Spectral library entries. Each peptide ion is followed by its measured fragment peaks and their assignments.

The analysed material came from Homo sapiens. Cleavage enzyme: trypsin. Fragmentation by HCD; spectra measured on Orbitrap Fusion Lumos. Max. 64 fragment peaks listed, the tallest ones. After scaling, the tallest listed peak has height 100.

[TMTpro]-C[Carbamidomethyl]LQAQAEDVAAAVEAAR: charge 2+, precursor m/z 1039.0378
115.6144 = 5
136.0708 = 3
175.1188 = 12 [y1]
178.4055 = 100
178.4121 = 52
178.4162 = 5
230.1698 = 7
305.2141 = 5 [tag ion]
317.1930 = 7 [y3]
451.3203 = 4
465.2460 = 13 [b1]
467.2431 = 3
550.3345 = 4 [a2]
578.3296 = 5 [b2]
616.3389 = 4 [y6]
678.3918 = 4 [a3]
706.3885 = 10 [b3]
758.4149 = 3 [y8]
778.4296 = 6
857.4842 = 16 [y9]
906.4849 = 5
907.4852 = 5
972.5076 = 3 [y10]
973.5095 = 5
974.5151 = 6
1031.5305 = 6
1032.0284 = 10
1102.5553 = 5
1106.5692 = 3
1172.5944 = 4 [y12]
1173.5927 = 7
1174.5944 = 8
1220.5892 = 3 [b8]
1221.5961 = 7
1222.5930 = 7
1284.6343 = 3
1285.6346 = 3
1301.6508 = 5 [b9-H2O]
1302.6586 = 5 [b9-H2O iso1]
1303.6578 = 6 [b9-H2O iso2]
1321.6619 = 3
1370.6776 = 3
1371.6852 = 7 [y14]
1372.6891 = 10 [b10-H2O]
1373.6935 = 13 [b10-H2O iso1]
1392.6935 = 4
1484.7285 = 5
1500.7513 = 7
1502.7509 = 7
1503.6741 = 3
1504.6749 = 5
1613.8308 = 6 [b13-H2O]
1614.8314 = 8 [b13-H2O iso1]
1660.7915 = 4
1699.7892 = 4
1821.7349 = 4
1821.9531 = 5
1901.9072 = 6
1904.9227 = 3
1905.9329 = 5
1917.9362 = 17
1918.9332 = 37
1922.9452 = 27
1948.9375 = 3
Assignment confidence: 99%

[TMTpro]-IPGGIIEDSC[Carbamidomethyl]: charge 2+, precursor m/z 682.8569
116.0166 = 1
157.0608 = 1
162.0220 = 6
175.0714 = 1 [int. DS-CO]
178.4054 = 7
178.4120 = 4
179.0485 = 50 [y1]
202.0168 = 1
202.0822 = 1
203.0662 = 2 [int. DS]
212.1030 = 4 [int. PGG]
215.1390 = 3 [int. IE-CO]
219.0434 = 1
227.0662 = 2 [int. ED-H2O]
230.1702 = 2
231.0434 = 2
243.1340 = 6 [int. IE]
245.0769 = 2 [int. ED]
248.0701 = 5 [y2-H2O]
266.0806 = 36 [y2]
268.0928 = 1
276.0650 = 1
286.6904 = 1
296.0877 = 1
297.1921 = 9
304.2305 = 2
305.2147 = 10 [tag ion]
313.1144 = 4
314.0984 = 3 [int. EDS-H2O]
315.2012 = 2
317.0917 = 1
325.1872 = 10 [int. PGGI]
332.1090 = 2 [int. EDS]
345.0866 = 2
357.7459 = 2
358.1611 = 6 [int. IED]
363.0970 = 8 [y3-H2O]
381.1077 = 5 [y3]
390.3043 = 23 [a1]
410.2763 = 2
417.2965 = 3
418.2992 = 100 [b1]
438.2714 = 4 [int. PGGII]
445.1929 = 1 [int. IEDS]
451.3204 = 2
474.1291 = 4
492.1397 = 2 [y4-H2O]
510.1505 = 2 [y4]
567.3140 = 4 [int. PGGIIE]
572.3737 = 3 [b3]
605.2237 = 1 [y5-H2O]
623.2343 = 1 [y5]
629.3951 = 37 [b4]
714.4840 = 12 [a5]
742.4788 = 67 [b5]
769.3732 = 2
783.3513 = 1
827.5680 = 1 [a6]
855.5626 = 13 [b6]
929.4021 = 1 [y9-H2O]
947.4131 = 4 [y9]
984.6045 = 5 [b7]
1099.6315 = 5 [b8]
1186.6635 = 1 [b9]
Assignment confidence: 99%

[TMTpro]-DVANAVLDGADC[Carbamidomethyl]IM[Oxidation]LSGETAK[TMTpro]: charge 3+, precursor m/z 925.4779
149.4697 = 7
149.4782 = 8
149.4831 = 7
149.4870 = 6
149.4917 = 11
149.4963 = 8
149.5005 = 10
149.5052 = 11
149.5092 = 8
149.5137 = 19
149.5184 = 18
149.5227 = 25
149.5275 = 38
149.5321 = 25
149.5362 = 54
149.5412 = 100
149.5463 = 88
149.5511 = 37
149.5552 = 32
149.5601 = 38
149.5647 = 21
149.5690 = 20
149.5738 = 16
149.5778 = 8
149.5823 = 13
149.5869 = 8
149.5910 = 10
149.5958 = 11
149.6001 = 6
149.6045 = 8
149.6093 = 6
149.6179 = 7
149.6266 = 5
149.6400 = 5
178.4007 = 12
178.4051 = 36
178.4123 = 17
178.4157 = 11
261.1268 = 7
388.2175 = 18
420.2415 = 6 [b1]
437.7515 = 16
451.3205 = 29 [y1]
494.2939 = 11
522.3575 = 21 [y2]
580.3174 = 11
590.3478 = 8 [b3]
615.8359 = 8
623.4053 = 23 [y3]
704.3904 = 13 [b4]
752.4480 = 7 [y4]
775.4276 = 32 [b5]
809.4689 = 29 [y5]
874.4957 = 43 [b6]
896.5007 = 31 [y6]
916.9727 = 6
987.5790 = 22 [b7]
1009.5853 = 14 [y7]
1092.6204 = 6 [y8-CH4SO]
1102.6052 = 15 [b8]
1156.6201 = 8 [y8]
1230.6641 = 8 [b10]
1345.6917 = 7 [b11]
1505.7222 = 5 [b12]
Assignment confidence: 99%